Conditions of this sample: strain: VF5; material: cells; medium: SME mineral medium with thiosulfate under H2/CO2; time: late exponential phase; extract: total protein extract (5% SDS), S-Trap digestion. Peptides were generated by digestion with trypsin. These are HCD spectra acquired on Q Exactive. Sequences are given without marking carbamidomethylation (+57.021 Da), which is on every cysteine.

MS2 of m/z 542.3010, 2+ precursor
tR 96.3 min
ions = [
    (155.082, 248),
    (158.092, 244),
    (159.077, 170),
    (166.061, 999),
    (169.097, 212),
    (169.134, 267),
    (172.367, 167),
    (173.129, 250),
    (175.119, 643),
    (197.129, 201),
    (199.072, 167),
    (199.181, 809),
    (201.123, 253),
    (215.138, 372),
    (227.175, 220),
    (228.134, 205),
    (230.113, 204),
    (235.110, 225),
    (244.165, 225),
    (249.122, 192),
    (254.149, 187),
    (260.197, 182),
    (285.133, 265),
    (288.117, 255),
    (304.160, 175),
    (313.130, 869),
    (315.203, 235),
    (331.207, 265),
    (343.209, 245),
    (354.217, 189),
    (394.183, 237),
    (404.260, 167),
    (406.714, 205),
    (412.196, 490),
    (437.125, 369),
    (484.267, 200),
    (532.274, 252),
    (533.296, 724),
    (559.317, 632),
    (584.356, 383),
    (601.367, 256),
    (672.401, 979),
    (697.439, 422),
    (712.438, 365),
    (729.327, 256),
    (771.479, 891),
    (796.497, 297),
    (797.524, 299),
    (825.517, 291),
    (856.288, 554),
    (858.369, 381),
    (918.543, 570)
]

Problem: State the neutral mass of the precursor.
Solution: Subtract 1.00728 from the m/z and multiply the result by 2: 1082.587 Da.

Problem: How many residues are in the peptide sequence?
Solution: The peptide is 9 residues long.

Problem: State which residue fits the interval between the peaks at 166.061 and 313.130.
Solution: That is a gap of 147.069, so it matches phenylalanine (F) (residue mass 147.068).

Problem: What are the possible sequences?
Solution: {"(+27.99)-HFVIVEGVR": 0.90}

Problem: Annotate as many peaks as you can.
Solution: 175.119: y1 +R; 331.207: y3 +GV; 559.317: y5 +VE; 672.401: y6 +I; 771.479: y7 +V; 918.543: y8 +F; 166.061: b1 +(+27.99)-H; 313.130: b2 +F; 412.196: b3 +V; 158.092: y1-17; 394.183: b3-18; 285.133: a2; 533.296: p-18^2

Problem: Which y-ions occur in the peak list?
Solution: y1, y3, y5, y6, y7 and y8.

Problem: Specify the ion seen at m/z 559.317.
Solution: The peak at m/z 559.317 is y5: the last 5 residues (VEGVR), charge 1+.

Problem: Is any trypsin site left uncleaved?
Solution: Zero.